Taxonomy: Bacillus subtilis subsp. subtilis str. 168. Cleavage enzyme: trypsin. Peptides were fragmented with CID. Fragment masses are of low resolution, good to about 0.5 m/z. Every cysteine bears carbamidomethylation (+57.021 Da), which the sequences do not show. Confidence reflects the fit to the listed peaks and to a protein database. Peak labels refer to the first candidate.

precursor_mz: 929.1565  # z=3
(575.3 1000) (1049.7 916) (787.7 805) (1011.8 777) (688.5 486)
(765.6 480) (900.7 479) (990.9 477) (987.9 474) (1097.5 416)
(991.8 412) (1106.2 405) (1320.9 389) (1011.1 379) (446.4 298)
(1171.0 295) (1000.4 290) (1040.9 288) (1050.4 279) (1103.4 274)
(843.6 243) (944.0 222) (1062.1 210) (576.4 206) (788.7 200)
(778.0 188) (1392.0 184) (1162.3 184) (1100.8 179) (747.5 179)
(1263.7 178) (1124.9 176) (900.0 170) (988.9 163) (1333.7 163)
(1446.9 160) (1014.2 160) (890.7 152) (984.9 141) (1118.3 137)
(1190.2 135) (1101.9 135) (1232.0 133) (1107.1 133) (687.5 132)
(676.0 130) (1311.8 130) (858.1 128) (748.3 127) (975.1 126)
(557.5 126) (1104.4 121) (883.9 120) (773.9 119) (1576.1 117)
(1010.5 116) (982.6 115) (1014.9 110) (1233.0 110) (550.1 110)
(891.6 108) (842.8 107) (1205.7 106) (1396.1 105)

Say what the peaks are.
446.4 y3 | 575.3 y4 | 688.5 y5 | 787.7 y6 | 900.7 y7 | 987.9 y8 | 1100.8 y9 | 1232.0 y10 | 1011.1 y17++ | 1062.1 y18++ | 765.6 b7 | 1392.0 b13 | 778.0 b14++ | 843.6 b15++ | 900.0 b16++ | 1000.4 b18++ | 1049.7 b19++ | 1106.2 b20++ | 1171.0 b21++ | 1263.7 b22++ | 557.5 y4-H2O | 747.5 b7-H2O | 687.5 b13-H2O++ | 1040.9 b19-H2O++ | 1097.5 b20-H2O++ | 576.4 y4 iso1 | 788.7 y6 iso1 | 988.9 y8 iso1 | 1101.9 y9 iso1 | 1233.0 y10 iso1

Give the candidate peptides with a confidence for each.
ADSLYNTPPTFAIYMLSLVLEWLK, probability 0.99

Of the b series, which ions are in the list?
b7, b13, b14, b15, b16, b18, b19, b20, b21 and b22.

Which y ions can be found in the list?
y3, y4, y5, y6, y7, y8, y9, y10, y17 and y18.

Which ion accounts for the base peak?
Ion: y4. m/z: 575.3. Corresponds to the last 4 residues (EWLK), charge 1+.